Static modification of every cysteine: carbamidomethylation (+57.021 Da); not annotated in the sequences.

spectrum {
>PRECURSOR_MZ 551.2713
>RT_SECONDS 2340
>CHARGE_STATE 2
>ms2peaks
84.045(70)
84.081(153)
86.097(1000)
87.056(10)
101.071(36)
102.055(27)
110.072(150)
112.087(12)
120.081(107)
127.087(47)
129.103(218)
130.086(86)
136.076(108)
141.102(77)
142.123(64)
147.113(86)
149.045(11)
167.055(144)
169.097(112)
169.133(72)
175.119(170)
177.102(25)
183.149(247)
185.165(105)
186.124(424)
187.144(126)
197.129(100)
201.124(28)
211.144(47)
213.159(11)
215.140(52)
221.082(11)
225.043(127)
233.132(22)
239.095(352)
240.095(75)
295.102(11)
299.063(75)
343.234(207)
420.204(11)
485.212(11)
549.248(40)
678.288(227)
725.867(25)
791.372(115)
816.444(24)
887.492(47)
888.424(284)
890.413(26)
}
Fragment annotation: 84.045 -> imm E-H2O | 86.097 -> imm L/I | 87.056 -> a(1) | 102.055 -> imm E | 112.087 -> imm R-NH3 | 169.133 -> int(VP-CO) | 175.119 -> y(1) | 183.149 -> int(PI-CO) | 186.124 -> a(2) | 197.129 -> int(VP) | 211.144 -> int(PI) | 420.204 -> y(3) | 549.248 -> y(4) | 678.288 -> y(5) | 791.372 -> y(6) | 888.424 -> y(7)
ID: NVPIEEMNR 0.99
Calculated monoisotopic mass: 1100.5284 Da
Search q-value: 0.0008
Species: Arabidopsis thaliana
Precursor neutral mass: 1100.528 Da

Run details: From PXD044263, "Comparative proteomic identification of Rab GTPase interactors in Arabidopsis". Species of origin: Arabidopsis thaliana. Sample conditions: strain: Col-0; material: roots; treatment: naphthyl acetic acid; dose: 5 µM; time: 3 days after treatment (17 days growth); medium: 0.3x Murashige and Skoog, 1% sucrose, liquid; extract: anti-GFP co-immunoprecipitation of crosslinked microsomes. Digestion enzyme: trypsin. Spectrometer: Q Exactive.